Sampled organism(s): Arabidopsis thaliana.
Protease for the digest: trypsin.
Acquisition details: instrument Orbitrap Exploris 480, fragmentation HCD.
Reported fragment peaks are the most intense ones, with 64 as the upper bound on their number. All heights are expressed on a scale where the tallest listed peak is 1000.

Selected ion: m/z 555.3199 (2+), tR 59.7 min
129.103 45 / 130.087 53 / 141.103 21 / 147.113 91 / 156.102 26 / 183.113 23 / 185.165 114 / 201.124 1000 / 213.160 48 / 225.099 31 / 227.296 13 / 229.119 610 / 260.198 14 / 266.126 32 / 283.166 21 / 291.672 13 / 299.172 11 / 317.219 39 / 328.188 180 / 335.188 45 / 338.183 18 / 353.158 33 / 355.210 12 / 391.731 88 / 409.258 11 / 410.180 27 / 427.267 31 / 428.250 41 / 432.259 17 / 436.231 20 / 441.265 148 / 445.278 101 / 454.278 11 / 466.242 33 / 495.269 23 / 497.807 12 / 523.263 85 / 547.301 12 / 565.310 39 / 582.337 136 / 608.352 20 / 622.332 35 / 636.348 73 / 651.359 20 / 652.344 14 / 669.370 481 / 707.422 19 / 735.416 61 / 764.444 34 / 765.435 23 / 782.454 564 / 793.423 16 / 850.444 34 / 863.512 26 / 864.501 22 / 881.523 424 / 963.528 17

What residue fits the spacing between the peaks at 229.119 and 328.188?
The separation is 99.069, consistent with valine (V) at residue mass 99.068.

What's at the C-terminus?
Lysine (K)

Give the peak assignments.
147.113	y_1
260.198	y_2
317.219	y_3
445.278	y_4
582.337	y_5
291.672	y_5++
669.370	y_6
335.188	y_6++
782.454	y_7
391.731	y_7++
881.523	y_8
497.807	y_9++
229.119	b_2
328.188	b_3
793.423	b_7
850.444	b_8
963.528	b_9
129.103	y_1-H2O
130.087	y_1-NH3
427.267	y_4-H2O
428.250	y_4-NH3
565.310	y_5-NH3
651.359	y_6-H2O
652.344	y_6-NH3
764.444	y_7-H2O
765.435	y_7-NH3
863.512	y_8-H2O
864.501	y_8-NH3
432.259	y_8-H2O++
201.124	a_2
185.165	int. IV-CO
213.160	int. IV
225.099	int. SH
266.126	int. HQ
299.172	int. QGI
338.183	int. LSH
353.158	int. SHQ
410.180	int. SHQG
436.231	int. HQGI
466.242	int. LSHQ

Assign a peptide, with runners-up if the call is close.
DIVLSHQGIK
Certainty: 99%
Runners-up: none close

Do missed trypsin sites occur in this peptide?
Zero.

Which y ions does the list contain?
y1, y2, y3, y4, y5, y6, y7, y8 and y9.

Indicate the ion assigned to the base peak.
The signal at m/z 201.124 corresponds to a_2, namely the first 2 residues (DI), charge 1+, minus CO.

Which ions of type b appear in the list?
b2, b3, b7, b8 and b9.